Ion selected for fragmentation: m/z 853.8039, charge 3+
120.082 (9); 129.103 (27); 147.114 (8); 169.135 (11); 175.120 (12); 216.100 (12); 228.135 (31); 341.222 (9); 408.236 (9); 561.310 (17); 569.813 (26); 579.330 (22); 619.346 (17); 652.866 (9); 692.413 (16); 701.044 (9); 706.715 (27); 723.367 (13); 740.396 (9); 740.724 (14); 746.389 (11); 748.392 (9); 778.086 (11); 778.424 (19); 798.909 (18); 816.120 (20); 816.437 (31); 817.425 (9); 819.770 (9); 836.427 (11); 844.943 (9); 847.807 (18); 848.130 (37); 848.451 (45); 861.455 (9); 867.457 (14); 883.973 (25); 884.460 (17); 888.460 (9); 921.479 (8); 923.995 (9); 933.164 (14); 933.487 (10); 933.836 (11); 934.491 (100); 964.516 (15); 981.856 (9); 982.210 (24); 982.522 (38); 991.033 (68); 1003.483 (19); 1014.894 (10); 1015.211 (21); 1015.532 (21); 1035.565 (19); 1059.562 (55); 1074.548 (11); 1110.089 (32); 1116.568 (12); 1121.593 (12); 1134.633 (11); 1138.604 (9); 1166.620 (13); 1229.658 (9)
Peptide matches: {"INLTHLTAVTEEVPPEWRALGGR": 0.99}
Explained intensity: 56%
Protein's organism: Acididesulfobacillus acetoxydans
Precursor neutral mass: 2558.390 Da
Order taken from the database: I1-N2, P14-E16, W17-G22
Ion assignments: y1+ at 175.120; b2+ at 228.135; b3+ at 341.222; y7++ at 408.236; b5-H2O+ at 561.310; y10++ at 569.813; b5+ at 579.330; y11++ at 619.346; b6+ at 692.413; y20+++ at 740.396; y20+++ 13C at 740.724; y13++ at 748.392; y21+++ at 778.086; y21+++ 13C at 778.424; y14++ at 798.909; precursor-NH3+++ at 848.130; y15++ at 848.451; y16++ at 883.973; y17++ at 934.491; y18-NH3++ at 982.522; y18++ at 991.033; y19++ at 1059.562; y20++ at 1110.089; y10-NH3+ at 1121.593; y10+ at 1138.604; y21++ at 1166.620
Apparently also in the isolation window: SEKTMQEKLAGELLDAANNAGGSVK [z=3] - y1+ at 147.114; y9+ at 817.425; y10+ at 888.460; y11+ at 1003.483; y12+ at 1116.568; y13+ at 1229.658

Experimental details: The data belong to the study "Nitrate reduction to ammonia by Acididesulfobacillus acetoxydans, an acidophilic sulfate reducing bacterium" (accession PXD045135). Biological source: Acididesulfobacillus acetoxydans. Proteolysis: trypsin. Mass spectrometer: Orbitrap Exploris 480. Fragmentation method: HCD.